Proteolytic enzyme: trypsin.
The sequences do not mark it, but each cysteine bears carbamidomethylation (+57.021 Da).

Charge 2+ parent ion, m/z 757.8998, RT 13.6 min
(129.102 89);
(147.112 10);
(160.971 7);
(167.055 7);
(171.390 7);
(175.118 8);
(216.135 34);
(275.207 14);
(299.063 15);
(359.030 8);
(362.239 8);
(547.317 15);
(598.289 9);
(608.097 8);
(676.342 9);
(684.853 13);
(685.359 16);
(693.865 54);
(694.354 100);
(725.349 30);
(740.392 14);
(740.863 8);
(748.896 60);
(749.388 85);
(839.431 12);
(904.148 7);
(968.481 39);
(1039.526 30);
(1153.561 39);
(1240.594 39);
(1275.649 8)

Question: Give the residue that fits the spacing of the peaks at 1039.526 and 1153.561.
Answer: A gap of 114.035 fits asparagine (N), residue mass 114.043.

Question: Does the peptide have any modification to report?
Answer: None.

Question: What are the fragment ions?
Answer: 147.112 [y(1) +K]; 275.207 [y(2) +K]; 362.239 [y(3) +S]; 547.317 [y(5) +AN]; 693.865 [y(12)(2+)]; 598.289 [b(6)]; 839.431 [b(8) +QL]; 968.481 [b(9) +E]; 1039.526 [b(10) +A]; 1153.561 [b(11) +N]; 1240.594 [b(12) +S]; 684.853 [b(13)(2+) +K]; 129.102 [y(1)-H2O]; 685.359 [y(12)-NH3(2+)]; 676.342 [b(13)-NH3(2+)]; 748.896 [precursor-H2O(2+)]; 749.388 [precursor-NH3(2+)]; 216.135 [int SK]

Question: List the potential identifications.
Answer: GAPTRDQLEANSKK
Reliability: firm
Also possible: -

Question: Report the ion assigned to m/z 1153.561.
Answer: The identity of the m/z 1153.561 peak is b(11): the first 11 residues (GAPTRDQLEAN), charge 1+.